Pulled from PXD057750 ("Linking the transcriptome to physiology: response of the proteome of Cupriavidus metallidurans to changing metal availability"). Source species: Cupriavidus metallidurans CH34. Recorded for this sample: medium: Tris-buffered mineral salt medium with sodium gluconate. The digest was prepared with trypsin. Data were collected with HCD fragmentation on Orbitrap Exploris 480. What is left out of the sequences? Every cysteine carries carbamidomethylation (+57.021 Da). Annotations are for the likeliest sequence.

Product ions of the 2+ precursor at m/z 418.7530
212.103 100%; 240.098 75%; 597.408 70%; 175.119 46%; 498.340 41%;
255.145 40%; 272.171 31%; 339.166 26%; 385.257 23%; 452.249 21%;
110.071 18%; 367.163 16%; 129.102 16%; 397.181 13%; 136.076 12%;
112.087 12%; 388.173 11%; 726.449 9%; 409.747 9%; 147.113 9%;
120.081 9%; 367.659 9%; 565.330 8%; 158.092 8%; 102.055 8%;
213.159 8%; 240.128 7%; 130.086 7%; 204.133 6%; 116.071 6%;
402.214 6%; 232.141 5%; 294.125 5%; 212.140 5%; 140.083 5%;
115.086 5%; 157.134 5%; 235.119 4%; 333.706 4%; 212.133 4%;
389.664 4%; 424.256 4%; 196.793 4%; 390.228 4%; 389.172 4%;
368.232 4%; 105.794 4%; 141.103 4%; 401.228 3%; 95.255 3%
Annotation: 175.119 (y1); 272.171 (y2); 385.257 (y3); 498.340 (y4); 597.408 (y5); 240.098 (b2); 339.166 (b3); 452.249 (b4); 565.330 (b5); 158.092 (y1-NH3); 255.145 (y2-NH3); 368.232 (y3-NH3); 212.103 (a2); 424.256 (a4); 409.747 (prec-H2O++); 213.159 (internal-VI); 112.087 (immonium R-NH3)
Call: QE(-18.01)VIIPR
Confidence: 65%
Lower-ranked matches: none